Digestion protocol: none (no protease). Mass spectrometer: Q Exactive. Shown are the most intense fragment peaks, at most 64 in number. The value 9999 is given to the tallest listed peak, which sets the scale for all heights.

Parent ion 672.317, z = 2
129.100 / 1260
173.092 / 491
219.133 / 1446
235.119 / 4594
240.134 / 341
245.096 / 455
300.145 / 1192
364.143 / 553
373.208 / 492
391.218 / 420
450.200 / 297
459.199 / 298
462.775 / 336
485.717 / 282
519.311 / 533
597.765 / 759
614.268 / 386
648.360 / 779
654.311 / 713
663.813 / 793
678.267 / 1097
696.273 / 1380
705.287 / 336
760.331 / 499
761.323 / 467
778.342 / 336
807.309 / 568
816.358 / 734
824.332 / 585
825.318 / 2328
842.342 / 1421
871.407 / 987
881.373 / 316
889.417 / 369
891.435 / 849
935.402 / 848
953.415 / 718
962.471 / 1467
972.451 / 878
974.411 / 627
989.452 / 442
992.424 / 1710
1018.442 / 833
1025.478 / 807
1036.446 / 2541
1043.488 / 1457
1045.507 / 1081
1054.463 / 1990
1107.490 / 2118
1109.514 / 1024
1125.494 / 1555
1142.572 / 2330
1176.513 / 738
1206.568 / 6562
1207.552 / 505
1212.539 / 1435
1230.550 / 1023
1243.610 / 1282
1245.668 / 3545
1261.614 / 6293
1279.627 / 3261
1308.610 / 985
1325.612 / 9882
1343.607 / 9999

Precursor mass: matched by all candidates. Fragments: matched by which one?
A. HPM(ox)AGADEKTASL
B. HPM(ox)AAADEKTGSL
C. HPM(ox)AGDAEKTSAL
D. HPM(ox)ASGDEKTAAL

(A)
For the b and y ions, the match counts are 15 for A, 8 for B, 13 for C and 6 for D.

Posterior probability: 0.99
Peak identities:
ion	m/z
y2	219.13
y4	391.22
y5	519.31
y6	648.36
y9	891.44
y10	962.47
y11	1109.51
y12	1206.57
b2	235.12
b7	696.27
b8	825.32
b9	953.42
b10	1054.46
b11	1125.49
b12	1212.54
y4-H2O	373.21
y11-CH4SO	1045.51
y12-CH4SO	1142.57
b3-H2O	364.14
b7-H2O	678.27
b8-CH4SO	761.32
b8-H2O	807.31
b9-CH4SO	889.42
b9-H2O	935.40
b10-H2O	1036.45
b11-H2O	1107.49
b12-H2O^2	597.77
parent-NH3^2	663.81